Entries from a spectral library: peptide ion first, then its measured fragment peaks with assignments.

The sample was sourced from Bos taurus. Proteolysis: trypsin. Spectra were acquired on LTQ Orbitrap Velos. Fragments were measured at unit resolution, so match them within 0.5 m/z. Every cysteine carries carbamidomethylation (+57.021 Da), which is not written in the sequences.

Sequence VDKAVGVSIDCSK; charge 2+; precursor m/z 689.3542
226.17 3
299.33 2
325.32 7 b3-H2O
343.37 7 b3
378.37 4
394.32 14 y3
395.38 3 y3 13C
396.38 13
397.37 4
414.39 17 b4
415.38 4 b4 13C
442.32 4
455.47 4
485.41 4 a5
495.31 6 b5-H2O
496.46 2
509.23 10 y4
510.40 3 y4 13C
513.35 25 b5
514.38 8 b5 13C
552.51 2 b6-H2O
570.43 6 b6
571.42 3
573.64 3
582.60 42 y11²⁺
583.44 8
622.29 8 y5
623.39 4 y5 13C
624.50 2
637.60 4
640.20 10 y12²⁺
641.56 2
648.61 4
650.55 2
651.49 6 b7-H2O
652.45 4
656.34 17
657.38 45
658.13 17
659.28 4
662.66 3
709.39 37 y6
710.43 15 y6 13C
711.44 4
756.47 4 b8
796.41 3
808.48 9 y7
809.49 4 y7 13C
847.40 2 y8-H2O
865.47 100 y8
866.47 47 y8 13C
867.47 16
869.63 3 b9
964.50 45 y9
965.49 28 y9 13C
966.51 9
984.49 15 b10
985.55 6 b10 13C
1008.51 4
1035.51 20 y10
1036.49 13 y10 13C
1037.58 5
1079.51 3
1231.56 2 b12
Chance of being right: 0.99

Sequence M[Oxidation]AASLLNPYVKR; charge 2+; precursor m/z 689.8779
219.17 3 b2
290.25 2 b3
303.39 2
472.27 2
502.00 1
514.28 1
530.89 2
539.36 2
545.46 4 y9²⁺
561.65 1
581.02 7 y10²⁺
581.81 2
585.33 2 b6-H2O
599.98 4
602.00 3
603.16 3
610.94 2
616.38 1
617.31 3
618.69 1
621.77 3
623.61 25
624.94 2
630.03 1
637.76 4
640.41 2
644.62 3
645.57 2
647.85 2
648.83 4
649.61 5
651.56 2
653.55 2
655.02 4
658.09 100
658.99 12
660.68 4
661.83 3
662.53 17 y5
663.58 8 y5 13C
759.45 2 y6-NH3
760.84 3
761.51 2
763.22 1
776.47 18 y6
777.50 8 y6 13C
778.47 2
825.69 10
826.67 3
847.17 1
872.61 1
889.51 12 y7
890.57 5 y7 13C
891.52 1
899.10 5
900.07 2
902.52 2
934.72 16
935.48 3
1002.56 4 y8
1003.58 2 y8 13C
1089.61 6 y9
1090.63 3 y9 13C
1160.59 3 y10
Chance of being right: 0.99